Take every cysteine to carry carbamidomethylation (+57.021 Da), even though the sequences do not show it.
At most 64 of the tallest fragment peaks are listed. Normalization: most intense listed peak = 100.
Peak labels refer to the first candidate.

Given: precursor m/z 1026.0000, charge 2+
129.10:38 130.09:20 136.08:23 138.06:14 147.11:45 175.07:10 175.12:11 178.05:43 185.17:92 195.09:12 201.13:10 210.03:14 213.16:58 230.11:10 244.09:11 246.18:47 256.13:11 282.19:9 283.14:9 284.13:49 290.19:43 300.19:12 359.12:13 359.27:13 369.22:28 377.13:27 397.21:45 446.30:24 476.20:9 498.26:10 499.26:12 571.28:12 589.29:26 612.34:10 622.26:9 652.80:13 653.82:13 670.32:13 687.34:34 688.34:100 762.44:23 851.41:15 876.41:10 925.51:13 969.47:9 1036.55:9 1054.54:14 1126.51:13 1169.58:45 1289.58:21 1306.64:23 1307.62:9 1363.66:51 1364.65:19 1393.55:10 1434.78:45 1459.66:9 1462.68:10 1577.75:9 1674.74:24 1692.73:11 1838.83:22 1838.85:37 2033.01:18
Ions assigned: y1-H2O (129.10) | y1-NH3 (130.09) | Imm-Y (136.08) | y1 (147.11) | int SS (175.07) | a2 (185.17) | int GH (195.09) | int SL (201.13) | b2 (213.16) | int TQ (230.11) | y2 (246.18) | b3-H2O (282.19) | b3 (300.19) | y3 (359.27) | b4-H2O (369.22) | int SSSD (377.13) | y4 (446.30) | b6-H2O (571.28) | b6 (589.29) | y11(2+) (653.82) | y7 (762.44) | y16(2+) (876.41) | y8 (925.51) | y18(2+) (969.47) | y9-H2O (1036.55) | y9 (1054.54) | b11 (1126.51) | y10 (1169.58) | b12 (1289.58) | y11 (1306.64) | y12 (1363.66) | b14-H2O (1459.66) | y14 (1577.75) | b16-H2O (1674.74) | b16 (1692.73) | y17 (1838.83)
Proposed peptide: IVSSSDVGHDEYSTQSLVK, confident
Molecular formula: C87H139N23O34 | Mass error: -0.0 ppm | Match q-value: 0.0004 | Protein: Spectrin beta chain, non-erythrocytic 1 (SPTBN1, Q01082) | Organism: Homo sapiens | Observed mass: 2049.985 Da

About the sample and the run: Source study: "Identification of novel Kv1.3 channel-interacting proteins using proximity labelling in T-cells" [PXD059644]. The specimen is from Homo sapiens. For digestion, trypsin was used. Recorded on Q Exactive. Fragment peaks have been charge-reduced to 1+ wherever their charge could be determined.